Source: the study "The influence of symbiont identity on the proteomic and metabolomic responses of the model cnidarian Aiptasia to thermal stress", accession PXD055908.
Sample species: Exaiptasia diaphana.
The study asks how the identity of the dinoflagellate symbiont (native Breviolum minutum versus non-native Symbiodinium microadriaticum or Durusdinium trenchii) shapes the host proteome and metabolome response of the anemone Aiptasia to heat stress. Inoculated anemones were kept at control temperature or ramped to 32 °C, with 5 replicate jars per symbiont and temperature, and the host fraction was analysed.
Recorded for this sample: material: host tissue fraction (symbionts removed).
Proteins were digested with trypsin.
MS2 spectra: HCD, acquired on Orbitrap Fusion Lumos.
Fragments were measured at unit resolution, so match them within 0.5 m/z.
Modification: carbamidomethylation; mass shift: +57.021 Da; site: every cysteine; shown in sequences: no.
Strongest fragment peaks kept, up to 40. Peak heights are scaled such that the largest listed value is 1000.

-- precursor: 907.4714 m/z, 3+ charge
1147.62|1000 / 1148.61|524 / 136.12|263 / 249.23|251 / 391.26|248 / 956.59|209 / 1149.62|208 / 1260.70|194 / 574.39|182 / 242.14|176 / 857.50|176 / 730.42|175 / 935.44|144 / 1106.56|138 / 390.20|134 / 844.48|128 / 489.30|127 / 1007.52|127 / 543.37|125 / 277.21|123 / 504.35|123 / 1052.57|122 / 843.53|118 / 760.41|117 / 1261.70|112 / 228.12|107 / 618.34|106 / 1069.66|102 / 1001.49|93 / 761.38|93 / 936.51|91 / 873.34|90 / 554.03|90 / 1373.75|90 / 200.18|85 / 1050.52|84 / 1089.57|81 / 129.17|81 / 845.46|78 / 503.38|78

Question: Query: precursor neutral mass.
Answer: The neutral mass is 2719.392 Da, from (m/z − 1.00728) × 3.

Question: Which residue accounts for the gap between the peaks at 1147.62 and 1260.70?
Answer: The gap equals 113.08 and corresponds to leucine or isoleucine (L/I), which has a residue mass of 113.08.

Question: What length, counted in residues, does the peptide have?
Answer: It contains 23 residues.

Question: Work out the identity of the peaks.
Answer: 503.38 is y4; 935.44 is y8; 1050.52 is y9 +D; 1147.62 is y10 +P; 574.39 is y10++; 1260.70 is y11 +L; 1373.75 is y12 +L; 857.50 is y15++ +VLQ; 277.21 is b2 +YL; 391.26 is b3 +N; 504.35 is b4 +L; 618.34 is b5 +N; 1007.52 is b8 +PYE; 1106.56 is b9 +V; 554.03 is b9++; 129.17 is y1-H2O; 1089.57 is b9-NH3; 249.23 is a2; 136.12 is immonium Y; 936.51 is y8 M+1; 1148.61 is y10 M+1; 1261.70 is y11 M+1

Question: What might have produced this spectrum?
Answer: YLNLNPYEVLQLLPDSSEEDLKK (0.99)

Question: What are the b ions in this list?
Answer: b2, b3, b4, b5, b8 and b9.

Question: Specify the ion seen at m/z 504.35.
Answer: Identity of m/z 504.35: b4 - the first 4 residues (YLNL), charge 1+.

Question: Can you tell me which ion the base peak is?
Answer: The peak at m/z 1147.62 is assigned to y10, which represents the last 10 residues (PDSSEEDLKK), charge 1+.